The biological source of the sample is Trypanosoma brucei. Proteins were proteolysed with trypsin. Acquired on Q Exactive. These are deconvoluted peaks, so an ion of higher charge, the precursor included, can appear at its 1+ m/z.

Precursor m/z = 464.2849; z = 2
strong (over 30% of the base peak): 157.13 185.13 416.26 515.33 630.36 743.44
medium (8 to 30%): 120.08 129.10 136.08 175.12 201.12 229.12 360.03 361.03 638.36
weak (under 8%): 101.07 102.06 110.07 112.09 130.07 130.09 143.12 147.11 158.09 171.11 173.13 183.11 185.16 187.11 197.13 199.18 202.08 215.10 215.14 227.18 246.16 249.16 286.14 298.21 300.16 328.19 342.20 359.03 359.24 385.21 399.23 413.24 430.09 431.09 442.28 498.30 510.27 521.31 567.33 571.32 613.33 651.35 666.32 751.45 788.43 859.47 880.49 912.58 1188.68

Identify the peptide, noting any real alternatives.
- AILDVGLAR (0.99)

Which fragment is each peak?
112.09: imm(R-NH3); 143.12: internal GL-CO; 157.13: a2; 158.09: y1-NH3; 171.11: internal GL; 175.12: y1; 185.13: b2; 187.11: internal DV-CO; 199.18: internal IL-CO; 201.12: internal LD-CO; 215.10: internal DV; 227.18: internal IL; 229.12: internal LD; 246.16: y2; 298.21: b3; 328.19: internal LDV; 342.20: internal ILD; 359.24: y3; 385.21: internal LDVG; 413.24: b4; 416.26: y4; 498.30: y5-NH3; 515.33: y5; 613.33: y6-NH3; 630.36: y6; 743.44: y7